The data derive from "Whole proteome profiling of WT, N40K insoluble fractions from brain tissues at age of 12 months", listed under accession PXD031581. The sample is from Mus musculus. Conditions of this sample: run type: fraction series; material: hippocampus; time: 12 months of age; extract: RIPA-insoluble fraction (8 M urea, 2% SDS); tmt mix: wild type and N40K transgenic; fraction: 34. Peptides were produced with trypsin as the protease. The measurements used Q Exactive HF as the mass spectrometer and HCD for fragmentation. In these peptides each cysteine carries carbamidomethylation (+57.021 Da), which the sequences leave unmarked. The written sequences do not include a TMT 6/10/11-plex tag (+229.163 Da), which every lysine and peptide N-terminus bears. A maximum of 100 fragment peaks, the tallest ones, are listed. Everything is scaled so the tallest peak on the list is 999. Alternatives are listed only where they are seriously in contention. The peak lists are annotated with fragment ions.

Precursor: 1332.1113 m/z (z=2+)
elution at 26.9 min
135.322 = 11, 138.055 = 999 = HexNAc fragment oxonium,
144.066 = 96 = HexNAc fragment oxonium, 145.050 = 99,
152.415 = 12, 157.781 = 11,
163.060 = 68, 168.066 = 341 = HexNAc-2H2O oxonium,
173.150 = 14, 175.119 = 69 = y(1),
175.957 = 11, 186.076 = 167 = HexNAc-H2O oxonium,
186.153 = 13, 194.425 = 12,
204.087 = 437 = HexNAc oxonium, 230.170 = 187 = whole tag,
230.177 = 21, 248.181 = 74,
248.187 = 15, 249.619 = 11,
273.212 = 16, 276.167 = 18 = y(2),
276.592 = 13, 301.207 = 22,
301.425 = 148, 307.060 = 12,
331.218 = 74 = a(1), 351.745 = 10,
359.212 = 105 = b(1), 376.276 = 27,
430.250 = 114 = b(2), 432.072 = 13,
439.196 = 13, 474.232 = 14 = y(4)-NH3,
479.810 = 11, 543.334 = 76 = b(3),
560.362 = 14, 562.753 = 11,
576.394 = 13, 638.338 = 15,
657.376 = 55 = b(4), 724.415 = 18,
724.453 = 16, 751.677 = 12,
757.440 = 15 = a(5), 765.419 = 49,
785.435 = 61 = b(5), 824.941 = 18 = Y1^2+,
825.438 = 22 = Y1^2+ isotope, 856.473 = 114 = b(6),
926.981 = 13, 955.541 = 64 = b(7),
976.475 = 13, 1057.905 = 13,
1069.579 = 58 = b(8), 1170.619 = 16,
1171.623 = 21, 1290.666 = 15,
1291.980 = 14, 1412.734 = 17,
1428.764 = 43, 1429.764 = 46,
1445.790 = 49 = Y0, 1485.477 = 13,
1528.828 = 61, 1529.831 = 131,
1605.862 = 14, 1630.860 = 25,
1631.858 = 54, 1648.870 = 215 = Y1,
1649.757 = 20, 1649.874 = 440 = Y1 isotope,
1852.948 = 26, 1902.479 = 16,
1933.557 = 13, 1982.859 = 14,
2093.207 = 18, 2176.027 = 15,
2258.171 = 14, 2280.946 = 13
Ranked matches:
#1 EALNQAVN(+1216.42)TTR via the M+1 peak [90%]
Modified residues: an N-glycan of composition HexNAc2Hex5 on N8
Formula: C103[13C]4H181N20[15N]O56
Explained intensity: 72%
Backbone bonds with an ion: 10 of 10
Precursor neutral mass: 2662.208 Da (M+1 peak)